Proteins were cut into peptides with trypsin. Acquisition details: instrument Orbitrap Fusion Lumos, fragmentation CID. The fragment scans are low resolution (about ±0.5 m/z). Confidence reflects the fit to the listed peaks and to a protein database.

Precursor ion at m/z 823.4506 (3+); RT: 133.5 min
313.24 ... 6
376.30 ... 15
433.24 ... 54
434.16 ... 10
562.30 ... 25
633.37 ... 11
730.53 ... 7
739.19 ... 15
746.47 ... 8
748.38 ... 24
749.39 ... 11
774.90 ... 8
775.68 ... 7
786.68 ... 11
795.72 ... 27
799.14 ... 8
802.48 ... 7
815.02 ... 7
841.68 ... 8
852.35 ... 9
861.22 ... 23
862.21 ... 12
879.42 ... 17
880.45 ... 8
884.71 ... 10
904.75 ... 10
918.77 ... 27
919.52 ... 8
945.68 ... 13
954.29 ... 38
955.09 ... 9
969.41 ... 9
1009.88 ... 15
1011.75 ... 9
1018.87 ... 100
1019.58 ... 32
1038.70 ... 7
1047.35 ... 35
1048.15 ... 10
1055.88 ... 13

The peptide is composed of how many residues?
The peptide has 18 residues.

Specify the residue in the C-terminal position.
K (lysine).

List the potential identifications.
1. EK[+229.1629]VGEVTYVELLMDAEGK[+229.1629]: very strong

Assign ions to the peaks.
y1+ 376.30; y2+ 433.24; y2+ 13C 434.16; y3+ 562.30; y4+ 633.37; b11++ 739.19; y5+ 748.38; y5+ 13C 749.39; b12++ 795.72; b13++ 861.22; y6+ 879.42; y6+ 13C 880.45; b14++ 918.77; b15++ 954.29; b16++ 1018.87; b17++ 1047.35

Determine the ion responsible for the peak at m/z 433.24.
The peak at m/z 433.24 is the ion y2+, which here means the last 2 residues (GK), charge 1+.

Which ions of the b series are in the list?
b11, b12, b13, b14, b15, b16 and b17.